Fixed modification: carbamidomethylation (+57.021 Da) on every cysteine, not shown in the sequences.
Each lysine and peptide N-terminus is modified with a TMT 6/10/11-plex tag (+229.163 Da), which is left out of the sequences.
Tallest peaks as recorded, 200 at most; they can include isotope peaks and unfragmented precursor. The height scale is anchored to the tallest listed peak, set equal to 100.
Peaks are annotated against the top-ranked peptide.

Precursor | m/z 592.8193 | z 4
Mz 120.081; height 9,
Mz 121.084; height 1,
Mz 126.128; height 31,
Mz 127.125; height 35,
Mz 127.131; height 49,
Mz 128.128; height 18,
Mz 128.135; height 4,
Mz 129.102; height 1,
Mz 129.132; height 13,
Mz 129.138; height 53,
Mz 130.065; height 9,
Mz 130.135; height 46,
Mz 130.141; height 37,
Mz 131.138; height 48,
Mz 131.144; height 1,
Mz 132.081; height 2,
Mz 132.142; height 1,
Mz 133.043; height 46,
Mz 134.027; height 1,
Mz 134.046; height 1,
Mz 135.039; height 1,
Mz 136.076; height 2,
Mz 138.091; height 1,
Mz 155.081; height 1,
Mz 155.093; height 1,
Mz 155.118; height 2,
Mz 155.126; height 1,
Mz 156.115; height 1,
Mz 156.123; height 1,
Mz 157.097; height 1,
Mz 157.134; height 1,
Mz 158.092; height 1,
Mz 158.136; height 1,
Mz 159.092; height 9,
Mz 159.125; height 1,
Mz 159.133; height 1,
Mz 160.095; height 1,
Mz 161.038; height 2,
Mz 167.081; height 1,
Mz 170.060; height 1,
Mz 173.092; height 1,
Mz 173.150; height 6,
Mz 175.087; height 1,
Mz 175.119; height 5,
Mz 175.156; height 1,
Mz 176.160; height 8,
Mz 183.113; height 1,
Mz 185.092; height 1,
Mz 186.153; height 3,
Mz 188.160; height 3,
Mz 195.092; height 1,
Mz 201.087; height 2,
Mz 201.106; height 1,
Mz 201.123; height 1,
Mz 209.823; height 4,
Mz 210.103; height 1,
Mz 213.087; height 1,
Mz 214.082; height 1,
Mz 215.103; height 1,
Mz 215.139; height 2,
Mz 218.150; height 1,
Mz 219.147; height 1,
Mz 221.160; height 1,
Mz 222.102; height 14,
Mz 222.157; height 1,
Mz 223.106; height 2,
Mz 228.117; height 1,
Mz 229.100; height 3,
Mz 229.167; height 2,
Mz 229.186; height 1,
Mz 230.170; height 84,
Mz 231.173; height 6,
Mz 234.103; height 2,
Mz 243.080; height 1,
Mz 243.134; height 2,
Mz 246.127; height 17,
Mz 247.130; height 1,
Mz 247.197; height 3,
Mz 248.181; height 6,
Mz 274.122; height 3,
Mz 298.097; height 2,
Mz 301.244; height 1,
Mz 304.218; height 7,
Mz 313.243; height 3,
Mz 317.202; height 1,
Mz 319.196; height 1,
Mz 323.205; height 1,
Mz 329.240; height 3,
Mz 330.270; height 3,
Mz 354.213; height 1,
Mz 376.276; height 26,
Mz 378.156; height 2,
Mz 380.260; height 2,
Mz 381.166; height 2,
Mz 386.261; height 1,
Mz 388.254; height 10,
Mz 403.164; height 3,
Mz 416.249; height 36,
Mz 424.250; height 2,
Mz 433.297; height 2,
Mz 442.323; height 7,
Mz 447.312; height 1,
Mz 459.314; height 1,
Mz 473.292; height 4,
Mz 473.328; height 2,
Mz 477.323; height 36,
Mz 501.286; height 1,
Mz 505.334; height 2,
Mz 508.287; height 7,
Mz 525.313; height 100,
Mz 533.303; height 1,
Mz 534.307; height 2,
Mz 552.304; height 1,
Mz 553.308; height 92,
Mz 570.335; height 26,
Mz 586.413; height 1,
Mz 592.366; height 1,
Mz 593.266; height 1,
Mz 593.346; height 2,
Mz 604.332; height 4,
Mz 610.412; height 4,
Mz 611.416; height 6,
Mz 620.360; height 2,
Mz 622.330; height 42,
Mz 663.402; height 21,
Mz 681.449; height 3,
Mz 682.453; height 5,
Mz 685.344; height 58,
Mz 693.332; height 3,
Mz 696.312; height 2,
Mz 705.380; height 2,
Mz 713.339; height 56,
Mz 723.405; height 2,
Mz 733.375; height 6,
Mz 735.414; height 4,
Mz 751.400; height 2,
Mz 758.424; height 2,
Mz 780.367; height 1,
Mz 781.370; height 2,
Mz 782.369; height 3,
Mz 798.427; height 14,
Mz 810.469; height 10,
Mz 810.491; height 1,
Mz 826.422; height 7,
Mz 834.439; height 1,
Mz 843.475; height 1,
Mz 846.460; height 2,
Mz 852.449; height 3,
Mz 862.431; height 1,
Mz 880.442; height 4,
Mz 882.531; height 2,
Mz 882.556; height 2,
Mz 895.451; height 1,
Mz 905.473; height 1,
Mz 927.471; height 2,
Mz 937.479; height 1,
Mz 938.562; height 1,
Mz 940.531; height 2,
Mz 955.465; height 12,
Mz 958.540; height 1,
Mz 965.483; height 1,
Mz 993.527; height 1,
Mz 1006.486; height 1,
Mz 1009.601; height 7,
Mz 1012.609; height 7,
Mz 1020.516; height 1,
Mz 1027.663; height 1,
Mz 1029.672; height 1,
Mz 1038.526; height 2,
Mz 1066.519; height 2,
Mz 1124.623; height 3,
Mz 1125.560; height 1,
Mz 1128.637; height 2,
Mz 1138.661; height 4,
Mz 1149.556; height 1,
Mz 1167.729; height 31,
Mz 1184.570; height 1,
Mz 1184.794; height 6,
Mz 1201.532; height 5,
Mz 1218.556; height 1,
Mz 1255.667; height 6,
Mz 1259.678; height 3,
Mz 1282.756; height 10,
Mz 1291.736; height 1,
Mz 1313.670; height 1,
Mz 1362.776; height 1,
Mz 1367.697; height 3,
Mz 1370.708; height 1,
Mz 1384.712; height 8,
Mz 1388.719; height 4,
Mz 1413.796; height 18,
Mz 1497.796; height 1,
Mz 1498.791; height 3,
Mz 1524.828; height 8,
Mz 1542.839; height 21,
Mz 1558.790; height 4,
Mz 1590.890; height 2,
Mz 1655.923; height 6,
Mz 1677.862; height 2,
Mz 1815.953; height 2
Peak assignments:
y1 +K 376.276
y2 +T 477.323
y3 +W 663.402
y4 +F 810.469
y5 +K 1167.729
y6 +D 1282.756
y7 +M 1413.796
y8 +E 1542.839
y9 +I 1655.923
y10 +C 1815.953
b1 +W 416.249
b2 +H 553.308
b3 +C 713.339
b4 +I 826.422
b5 +E 955.465
b7 +MD 1201.532
b8 +K 1558.790
y2-18 459.314
y8-18 1524.828
a1 388.254
a2 525.313
a3 685.344
a4 798.427
a5 927.471
int IE-28 215.139
int IE 243.134
int CI-28 246.127
int CI 274.122
int HC 298.097
int CIE 403.164
int DK 473.292
int KF 505.334
int MDK 604.332
int DKF 620.360
int EMDK 733.375
int MDKF 751.400
imm(F) 120.081
imm(C(cam)) 133.043
imm(W) 159.092
cleaved tag 230.170
reporter ion 126.128
reporter ion 127.125
reporter ion 127.131
reporter ion 128.128
reporter ion 128.135
reporter ion 129.132
reporter ion 129.138
reporter ion 130.135
reporter ion 130.141
reporter ion 131.138
reporter ion 131.144
imm(F) 13C 121.084
reporter ion 13C 132.142
imm(C(cam)) 13C 134.046
imm(W) 13C 160.095
cleaved tag 13C 231.173
int CI-28 13C 247.130
Suggested sequence: WHCIEMDKFWTK
Estimated confidence: confident, 99%
Alternative assignments: n/a
Elemental formula: C102[13C]12H169N22[15N]3O25S2
Calculated monoisotopic mass: 2367.2477 Da
Mass error: +0.2 ppm
Cleavages seen: 11 of 11
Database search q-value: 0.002
Precursor neutral mass: 2367.248 Da
Order not fixed by the main ion series: none

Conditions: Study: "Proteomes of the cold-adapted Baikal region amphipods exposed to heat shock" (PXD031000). Conditions of this sample: organism: Eulimnogammarus cyaneus; material: whole body; mixed conditions: heat shock (24.6 °C, 24 h), control 6 °C before and after exposition, pooled reference. Proteins were cut into peptides with trypsin. The spectra were recorded on Q Exactive. Multiply charged fragments may be listed at their singly charged m/z, since the data were charge-deconvoluted.